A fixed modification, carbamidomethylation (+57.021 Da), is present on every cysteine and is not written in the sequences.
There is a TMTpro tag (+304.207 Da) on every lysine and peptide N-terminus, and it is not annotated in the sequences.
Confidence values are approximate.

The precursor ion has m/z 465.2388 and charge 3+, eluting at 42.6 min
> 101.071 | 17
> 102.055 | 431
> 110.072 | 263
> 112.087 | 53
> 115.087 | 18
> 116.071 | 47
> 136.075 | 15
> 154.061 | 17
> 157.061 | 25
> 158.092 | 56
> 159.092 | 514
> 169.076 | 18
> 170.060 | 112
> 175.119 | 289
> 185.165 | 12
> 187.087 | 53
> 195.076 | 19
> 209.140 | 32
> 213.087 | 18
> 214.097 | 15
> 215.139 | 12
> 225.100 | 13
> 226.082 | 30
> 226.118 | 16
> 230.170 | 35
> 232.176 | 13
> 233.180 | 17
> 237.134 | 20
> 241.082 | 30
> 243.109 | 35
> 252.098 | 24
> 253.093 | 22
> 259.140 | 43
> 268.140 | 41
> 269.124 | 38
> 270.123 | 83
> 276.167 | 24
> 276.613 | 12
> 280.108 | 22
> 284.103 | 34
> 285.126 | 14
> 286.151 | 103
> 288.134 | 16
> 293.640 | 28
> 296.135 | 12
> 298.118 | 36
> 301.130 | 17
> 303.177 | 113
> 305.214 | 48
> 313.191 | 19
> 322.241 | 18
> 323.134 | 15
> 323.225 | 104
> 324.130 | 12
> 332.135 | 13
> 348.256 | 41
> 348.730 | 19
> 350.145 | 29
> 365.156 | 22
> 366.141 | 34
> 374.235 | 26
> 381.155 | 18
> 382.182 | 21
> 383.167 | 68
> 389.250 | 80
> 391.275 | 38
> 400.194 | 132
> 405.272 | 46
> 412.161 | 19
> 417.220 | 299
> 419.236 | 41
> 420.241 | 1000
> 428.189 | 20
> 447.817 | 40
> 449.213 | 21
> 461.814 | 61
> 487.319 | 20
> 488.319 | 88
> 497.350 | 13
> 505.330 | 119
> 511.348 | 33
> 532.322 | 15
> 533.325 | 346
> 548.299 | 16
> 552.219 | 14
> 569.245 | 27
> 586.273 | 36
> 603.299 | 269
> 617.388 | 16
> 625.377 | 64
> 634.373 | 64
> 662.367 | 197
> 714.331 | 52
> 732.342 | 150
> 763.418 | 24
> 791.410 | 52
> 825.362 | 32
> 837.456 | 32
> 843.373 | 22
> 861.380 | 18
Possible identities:
#1 DLEEWNQR: 0.99
Mods: only the fixed ones
Chemical formula: C54[13C]7H93N15[15N]2O20
Calculated monoisotopic mass: 1392.6958 Da
Mass error: -0.9 ppm
Share of listed intensity explained: 65%
Bond coverage: 7 of 7
Protein: Clathrin light chain B (CLTB, P09497)
Position in protein: 135-142
Ion assignments: y1 +R at 175.12, y2 +Q at 303.18, y3 +N at 417.22, y4 +W at 603.30, y5 +E at 732.34, y6 +E at 861.38, b1 +D at 420.24, b2 +L at 533.33, b3 +E at 662.37, b4 +E at 791.41, y1-NH3 at 158.09, y2-NH3 at 286.15, y3-NH3 at 400.19, y4-NH3 at 586.27, y4-NH3^2 at 293.64, y5-H2O at 714.33, y6-H2O at 843.37, a2 at 505.33, a3 at 634.37, a4 at 763.42, int(NQ) at 243.11, int(WN) at 301.13, imm(Q) at 101.07, imm(E) at 102.06, imm(R-NH3) at 112.09, imm(W) at 159.09, whole tag at 305.21

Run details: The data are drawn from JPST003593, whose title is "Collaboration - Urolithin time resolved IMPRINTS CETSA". Material from Homo sapiens was analysed. Conditions of this sample: strain: HEK293; material: cells; fraction: 2. The digesting enzyme was trypsin. Measured on Q Exactive (HCD).